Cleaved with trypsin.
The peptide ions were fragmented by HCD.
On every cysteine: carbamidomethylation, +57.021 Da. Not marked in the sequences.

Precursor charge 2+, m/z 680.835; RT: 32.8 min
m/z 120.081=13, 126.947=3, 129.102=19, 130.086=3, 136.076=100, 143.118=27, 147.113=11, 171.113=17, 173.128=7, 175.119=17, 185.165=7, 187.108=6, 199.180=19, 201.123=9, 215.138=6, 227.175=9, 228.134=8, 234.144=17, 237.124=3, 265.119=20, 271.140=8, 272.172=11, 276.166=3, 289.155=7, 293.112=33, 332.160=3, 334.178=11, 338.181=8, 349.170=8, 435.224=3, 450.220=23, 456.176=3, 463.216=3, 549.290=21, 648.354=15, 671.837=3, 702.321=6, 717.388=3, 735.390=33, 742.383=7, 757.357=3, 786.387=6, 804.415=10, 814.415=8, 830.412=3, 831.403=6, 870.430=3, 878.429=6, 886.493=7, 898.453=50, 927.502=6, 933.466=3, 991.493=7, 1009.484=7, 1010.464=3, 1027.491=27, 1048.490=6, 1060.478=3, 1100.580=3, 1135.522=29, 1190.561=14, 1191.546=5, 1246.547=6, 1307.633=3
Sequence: GLYQ[+0.9840]YSVVTDSK, 0.99
PTMs: deamidation on Q4 | Chemical formula: C61H93N13O22 | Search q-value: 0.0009 | Order not shown by the fragments: G1-L2
Interpreted peaks: 129.102 y1-H2O | 130.086 y1-NH3 | 136.076 immonium Y | 143.118 a2 | 147.113 y1 | 171.113 b2 | 173.128 internal VT-CO | 187.108 internal SV | 201.123 internal VT | 234.144 y2 | 265.119 internal YQ[+0.9840]-CO | 293.112 internal YQ[+0.9840] | 334.178 b3 | 349.170 y3 | 435.224 a4 | 450.220 y4 | 456.176 internal YQ[+0.9840]Y | 463.216 b4 | 549.290 y5 | 648.354 y6 | 671.837 p-H2O(2+) | 717.388 y7-H2O | 735.390 y7 | 898.453 y8 | 1009.484 y9-H2O | 1010.464 y9-NH3 | 1027.491 y9 | 1190.561 y10